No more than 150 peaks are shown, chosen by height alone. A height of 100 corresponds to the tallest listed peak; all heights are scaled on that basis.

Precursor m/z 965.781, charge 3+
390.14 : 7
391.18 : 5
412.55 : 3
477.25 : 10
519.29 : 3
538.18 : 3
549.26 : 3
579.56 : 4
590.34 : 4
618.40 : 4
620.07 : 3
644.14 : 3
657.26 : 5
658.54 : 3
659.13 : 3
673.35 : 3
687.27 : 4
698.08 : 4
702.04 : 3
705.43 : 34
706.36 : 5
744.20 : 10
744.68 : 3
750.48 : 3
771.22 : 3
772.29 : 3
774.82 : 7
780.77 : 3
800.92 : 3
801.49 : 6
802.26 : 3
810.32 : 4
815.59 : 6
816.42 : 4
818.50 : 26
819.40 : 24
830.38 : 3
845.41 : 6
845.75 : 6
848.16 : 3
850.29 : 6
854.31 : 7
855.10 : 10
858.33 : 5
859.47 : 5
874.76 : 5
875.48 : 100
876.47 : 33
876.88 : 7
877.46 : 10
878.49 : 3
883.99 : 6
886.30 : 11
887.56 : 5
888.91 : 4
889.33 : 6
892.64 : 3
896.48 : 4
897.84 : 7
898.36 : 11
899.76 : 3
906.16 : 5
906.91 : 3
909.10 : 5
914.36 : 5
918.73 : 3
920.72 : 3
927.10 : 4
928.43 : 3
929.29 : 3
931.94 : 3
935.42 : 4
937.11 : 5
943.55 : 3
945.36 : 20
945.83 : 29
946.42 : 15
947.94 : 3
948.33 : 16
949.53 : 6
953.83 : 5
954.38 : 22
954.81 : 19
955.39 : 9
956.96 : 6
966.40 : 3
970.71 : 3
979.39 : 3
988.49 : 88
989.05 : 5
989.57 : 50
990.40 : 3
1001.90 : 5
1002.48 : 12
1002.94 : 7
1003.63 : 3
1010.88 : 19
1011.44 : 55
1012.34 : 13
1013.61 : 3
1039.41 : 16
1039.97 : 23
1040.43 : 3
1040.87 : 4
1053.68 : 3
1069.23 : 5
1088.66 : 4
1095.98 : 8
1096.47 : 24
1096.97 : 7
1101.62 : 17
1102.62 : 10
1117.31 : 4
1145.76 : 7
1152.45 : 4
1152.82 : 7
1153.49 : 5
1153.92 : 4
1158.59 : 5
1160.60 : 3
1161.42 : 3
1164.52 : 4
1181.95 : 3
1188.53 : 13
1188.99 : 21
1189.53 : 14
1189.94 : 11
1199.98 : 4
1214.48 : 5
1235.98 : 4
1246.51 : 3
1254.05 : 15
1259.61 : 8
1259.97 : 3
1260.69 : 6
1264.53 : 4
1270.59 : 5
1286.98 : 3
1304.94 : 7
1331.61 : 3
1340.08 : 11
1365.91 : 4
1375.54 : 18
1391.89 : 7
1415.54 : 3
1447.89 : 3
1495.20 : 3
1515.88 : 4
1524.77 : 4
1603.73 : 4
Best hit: ARGEAMQAASDASDSGMASIIGLDAETAAK
P(correct): 99%
Calculated mass: 2894.3386 Da; Explained intensity: 44%; Precursor neutral mass: 2894.321 Da
Explained peaks:
519.29 y5
590.34 y6
705.43 y7
818.50 y8
875.48 y9
988.49 y10
1101.62 y11
1188.53 y12
1259.61 y13
1447.89 y15
886.30 b9
1088.66 b11
1246.51 b13
898.36 b19^2
954.38 b20^2
1011.44 b21^2
1039.41 b22^2
1096.47 b23^2
1188.99 b25^2
1254.05 b26^2
1340.08 b28^2
1375.54 b29^2
744.20 b7 or b16-H2O^2
945.36 b20-H2O^2 or a10
706.36 y7 M+1
876.47 y9 M+1
1102.62 y11 M+1

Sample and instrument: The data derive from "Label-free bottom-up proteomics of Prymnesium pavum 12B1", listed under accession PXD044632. Source organism: Prymnesium parvum. Sample conditions: strain: 12B1; material: lyophilized cell pellet; extract: tryptic peptides (urea/SDS lysate). The proteins had been digested by trypsin. Acquisition details: instrument Orbitrap Fusion, fragmentation CID. Fragment masses are of low resolution, good to about 0.5 m/z.